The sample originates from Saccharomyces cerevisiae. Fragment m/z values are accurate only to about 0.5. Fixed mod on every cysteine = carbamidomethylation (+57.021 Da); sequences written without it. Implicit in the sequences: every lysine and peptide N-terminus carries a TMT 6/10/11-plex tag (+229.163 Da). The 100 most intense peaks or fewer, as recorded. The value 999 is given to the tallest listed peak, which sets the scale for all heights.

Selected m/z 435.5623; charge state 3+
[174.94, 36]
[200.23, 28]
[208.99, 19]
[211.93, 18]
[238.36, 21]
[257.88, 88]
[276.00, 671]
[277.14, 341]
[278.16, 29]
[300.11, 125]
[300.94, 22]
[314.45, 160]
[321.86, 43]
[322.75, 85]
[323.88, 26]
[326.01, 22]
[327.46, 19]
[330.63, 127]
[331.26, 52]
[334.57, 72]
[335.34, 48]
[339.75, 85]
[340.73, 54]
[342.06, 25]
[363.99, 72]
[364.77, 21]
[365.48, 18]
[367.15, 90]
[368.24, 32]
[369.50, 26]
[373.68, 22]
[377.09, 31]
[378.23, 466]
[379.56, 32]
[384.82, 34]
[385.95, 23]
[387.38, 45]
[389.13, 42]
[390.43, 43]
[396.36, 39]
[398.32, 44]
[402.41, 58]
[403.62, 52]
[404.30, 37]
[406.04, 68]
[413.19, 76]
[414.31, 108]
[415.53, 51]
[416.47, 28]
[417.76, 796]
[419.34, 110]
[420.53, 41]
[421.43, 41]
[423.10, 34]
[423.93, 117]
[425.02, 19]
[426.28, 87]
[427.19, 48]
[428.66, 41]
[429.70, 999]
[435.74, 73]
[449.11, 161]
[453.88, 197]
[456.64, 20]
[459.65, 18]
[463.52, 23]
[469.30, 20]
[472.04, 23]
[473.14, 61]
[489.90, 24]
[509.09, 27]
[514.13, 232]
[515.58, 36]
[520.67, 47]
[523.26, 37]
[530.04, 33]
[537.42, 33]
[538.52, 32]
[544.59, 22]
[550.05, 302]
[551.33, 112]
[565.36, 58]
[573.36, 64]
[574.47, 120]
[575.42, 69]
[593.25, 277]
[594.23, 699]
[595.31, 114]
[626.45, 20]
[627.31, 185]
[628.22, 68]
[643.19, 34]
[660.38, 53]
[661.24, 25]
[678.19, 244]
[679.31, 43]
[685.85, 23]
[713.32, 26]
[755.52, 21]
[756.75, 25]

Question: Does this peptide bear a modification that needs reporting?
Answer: None to report.

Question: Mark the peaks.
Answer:
174.94 → y1
449.11 → y3
550.05 → y4
276.00 → y4++
678.19 → y5
339.75 → y5++
367.15 → b1
514.13 → b2
257.88 → b2++
627.31 → b3
314.45 → b3++
378.23 → b4++
330.63 → y5-H2O++
429.70 → prec-H2O+++
368.24 → b1 13C
628.22 → b3 13C
679.31 → y5 13C

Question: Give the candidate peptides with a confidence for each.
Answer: HFLQTCNR
ID confidence: confident

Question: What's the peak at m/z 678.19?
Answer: mz=678.19; ion=y5; description=the last 5 residues (QTCNR), charge 1+

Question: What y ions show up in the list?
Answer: y1, y3, y4 and y5.